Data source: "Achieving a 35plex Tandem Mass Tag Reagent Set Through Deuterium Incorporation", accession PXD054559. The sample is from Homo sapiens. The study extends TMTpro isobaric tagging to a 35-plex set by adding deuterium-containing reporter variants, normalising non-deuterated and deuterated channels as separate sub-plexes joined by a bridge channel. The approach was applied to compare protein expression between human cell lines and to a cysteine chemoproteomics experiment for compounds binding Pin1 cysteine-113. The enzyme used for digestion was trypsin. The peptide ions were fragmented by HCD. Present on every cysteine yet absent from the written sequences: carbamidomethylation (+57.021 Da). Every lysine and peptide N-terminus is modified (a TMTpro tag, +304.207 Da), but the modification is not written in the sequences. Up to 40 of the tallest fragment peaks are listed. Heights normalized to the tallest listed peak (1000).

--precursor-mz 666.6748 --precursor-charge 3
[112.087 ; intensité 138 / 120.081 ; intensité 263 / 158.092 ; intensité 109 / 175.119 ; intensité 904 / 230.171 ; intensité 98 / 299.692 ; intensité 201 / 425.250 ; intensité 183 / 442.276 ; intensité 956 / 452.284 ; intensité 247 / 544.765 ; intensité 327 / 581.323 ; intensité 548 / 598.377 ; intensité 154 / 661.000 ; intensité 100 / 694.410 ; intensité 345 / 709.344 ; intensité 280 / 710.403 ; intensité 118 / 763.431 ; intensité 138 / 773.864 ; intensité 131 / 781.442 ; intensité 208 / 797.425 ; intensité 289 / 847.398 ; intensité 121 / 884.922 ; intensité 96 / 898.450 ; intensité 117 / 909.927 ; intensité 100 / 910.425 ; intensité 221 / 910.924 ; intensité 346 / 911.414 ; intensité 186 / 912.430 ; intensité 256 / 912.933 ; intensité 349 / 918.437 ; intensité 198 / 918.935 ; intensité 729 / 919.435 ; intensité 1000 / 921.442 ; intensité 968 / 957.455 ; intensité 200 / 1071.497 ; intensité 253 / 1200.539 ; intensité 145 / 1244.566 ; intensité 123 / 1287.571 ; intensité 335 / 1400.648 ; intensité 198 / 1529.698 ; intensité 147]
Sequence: FELSENCSERPGLR 0.99
Elemental formula: C78[13C]7H137N23[15N]2O28S; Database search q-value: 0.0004; Taxon: Homo sapiens; Measured neutral mass: 1997.003 Da
Ion assignments:
y4 442.276
y1 175.119
b2 581.323
b3 694.410
y11-NH3 1287.571
y9 2+ 544.765
y7-NH3 797.425
y12 2+ 709.344
imm. F 120.081
y9-NH3 1071.497
b1 452.284
b4 781.442
y5 2+ 299.692
y8-NH3 957.455
y4-NH3 425.250
y5 598.377
y13-NH3 1529.698
y10-NH3 1200.539
b4-H2O 763.431
imm. R-NH3 112.087
y13 2+ 773.864
b12-NH3 2+ 847.398
y1-NH3 158.092
p-NH3 3+ 661.000